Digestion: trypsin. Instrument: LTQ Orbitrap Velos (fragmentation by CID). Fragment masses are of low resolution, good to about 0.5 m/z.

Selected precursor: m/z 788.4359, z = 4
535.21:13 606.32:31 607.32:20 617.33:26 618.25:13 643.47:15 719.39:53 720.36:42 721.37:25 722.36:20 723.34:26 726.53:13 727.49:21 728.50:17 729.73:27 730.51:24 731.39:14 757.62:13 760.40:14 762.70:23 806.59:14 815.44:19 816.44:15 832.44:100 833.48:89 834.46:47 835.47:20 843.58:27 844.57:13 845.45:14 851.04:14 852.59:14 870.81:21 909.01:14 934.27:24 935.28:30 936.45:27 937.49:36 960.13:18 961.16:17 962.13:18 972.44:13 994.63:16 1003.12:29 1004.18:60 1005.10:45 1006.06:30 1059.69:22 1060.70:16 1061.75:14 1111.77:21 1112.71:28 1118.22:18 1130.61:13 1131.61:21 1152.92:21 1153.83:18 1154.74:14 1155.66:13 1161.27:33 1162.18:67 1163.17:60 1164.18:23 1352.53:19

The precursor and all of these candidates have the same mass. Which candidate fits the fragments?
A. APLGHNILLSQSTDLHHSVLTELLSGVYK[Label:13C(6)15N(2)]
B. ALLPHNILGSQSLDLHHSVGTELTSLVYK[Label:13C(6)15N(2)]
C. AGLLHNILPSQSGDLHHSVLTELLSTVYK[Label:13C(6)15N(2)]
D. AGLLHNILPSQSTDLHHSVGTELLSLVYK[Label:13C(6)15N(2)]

Result: D, AGLLHNILPSQSTDLHHSVGTELLSLVYK[Label:13C(6)15N(2)]. Number of matched b and y ions: 11 for A, 12 for B, 8 for C and 17 for D.

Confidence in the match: 99%
Peak assignments: {"y5+": 617.33, "y8+ +ELL": 972.44, "y10+ +GT": 1130.61, "y15++": 852.59, "y18++ +STD": 1004.18, "y20++ +SQ": 1111.77, "b6+": 606.32, "b7+ +I": 719.39, "b8+ +L": 832.44, "b8-NH3+": 815.44, "y5+ isotope": 618.25}